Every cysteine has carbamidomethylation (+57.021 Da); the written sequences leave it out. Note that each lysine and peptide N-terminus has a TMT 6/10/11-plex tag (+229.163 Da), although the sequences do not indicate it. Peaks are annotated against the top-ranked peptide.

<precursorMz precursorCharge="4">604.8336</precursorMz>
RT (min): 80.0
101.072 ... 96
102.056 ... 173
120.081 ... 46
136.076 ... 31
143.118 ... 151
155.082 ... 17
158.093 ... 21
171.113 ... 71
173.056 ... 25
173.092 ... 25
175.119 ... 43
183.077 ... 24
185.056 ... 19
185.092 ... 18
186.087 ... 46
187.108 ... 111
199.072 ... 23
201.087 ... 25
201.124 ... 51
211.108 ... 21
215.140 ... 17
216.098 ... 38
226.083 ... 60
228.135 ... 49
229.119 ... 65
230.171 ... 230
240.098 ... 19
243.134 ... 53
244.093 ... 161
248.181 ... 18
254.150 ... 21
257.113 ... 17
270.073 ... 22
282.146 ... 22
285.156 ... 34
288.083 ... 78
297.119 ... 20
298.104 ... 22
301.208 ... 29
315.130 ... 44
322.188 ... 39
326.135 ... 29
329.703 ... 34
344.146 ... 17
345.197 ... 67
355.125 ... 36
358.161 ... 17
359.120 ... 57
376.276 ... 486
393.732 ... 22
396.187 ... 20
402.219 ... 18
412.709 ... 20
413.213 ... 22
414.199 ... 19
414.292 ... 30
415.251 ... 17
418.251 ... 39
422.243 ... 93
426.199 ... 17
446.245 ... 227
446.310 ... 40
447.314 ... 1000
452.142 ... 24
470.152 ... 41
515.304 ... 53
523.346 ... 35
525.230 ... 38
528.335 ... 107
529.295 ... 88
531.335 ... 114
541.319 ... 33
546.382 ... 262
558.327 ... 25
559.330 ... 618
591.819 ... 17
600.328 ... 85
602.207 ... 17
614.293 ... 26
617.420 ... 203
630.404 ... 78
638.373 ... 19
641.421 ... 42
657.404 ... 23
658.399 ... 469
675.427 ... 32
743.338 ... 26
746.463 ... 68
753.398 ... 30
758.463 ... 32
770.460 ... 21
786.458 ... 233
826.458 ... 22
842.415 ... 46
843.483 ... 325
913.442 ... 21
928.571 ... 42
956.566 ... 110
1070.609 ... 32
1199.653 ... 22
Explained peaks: 447.314 is y2 | 559.330 is b3 | 376.276 is y1 | 658.399 is b4 | 843.483 is b6 | 546.382 is y3 | 786.458 is b5 | 230.171 is intact tag | 446.245 is b2 | 617.420 is y4 | 102.056 is imm. E | 244.093 is internal-NE | 143.118 is internal-GL-CO | 531.335 is a3 | 956.566 is b7 | 101.072 is imm. Q | 600.328 is p-H2O 4+ | 288.083 is internal-GDD | 630.404 is a4 | 171.113 is internal-GL | 746.463 is y5 | 345.197 is b1 | 229.119 is internal-DL | 226.083 is internal-NE-H2O | 359.120 is internal-AGDD | 243.134 is internal-LE | 201.124 is internal-DL-CO | 228.135 is internal-VQ | 186.087 is internal-QG | 315.130 is internal-NEA | 928.571 is a7 | 418.251 is a2 | 216.098 is internal-NE-CO | 285.156 is internal-VQG | 541.319 is b3-H2O | 758.463 is a5 | 1070.609 is b8 | 173.092 is internal-EA-CO | 201.087 is internal-EA | 173.056 is internal-GD | 183.077 is internal-EA-H2O | 826.458 is b6-NH3 | 413.213 is internal-QGLN | 1199.653 is b9 | 158.093 is internal-QG-CO | 297.119 is internal-NEA-H2O | 414.199 is internal-GLNE | 215.140 is internal-TL | 344.146 is internal-DDL | 358.161 is internal-DLE
Best candidate: DTLVQGLNEAGDDLEAVAK - very high
Modified residues: only the fixed ones
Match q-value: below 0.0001
Protein's organism: Mus musculus
Precursor neutral mass: 2415.305 Da

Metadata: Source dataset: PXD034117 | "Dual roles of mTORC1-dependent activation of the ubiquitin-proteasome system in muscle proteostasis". The sample comes from Mus musculus. Proteomics of mouse muscle with chronic mTORC1 stimulation through muscle-specific Tsc1 deletion, with or without PKB/Akt stimulation, compared with controls. The study tests how mTORC1 drives ubiquitin-proteasome system stimulation and muscle atrophy. The sample: material: skeletal muscle. The protease here was trypsin. The peptides were measured on Q Exactive HF.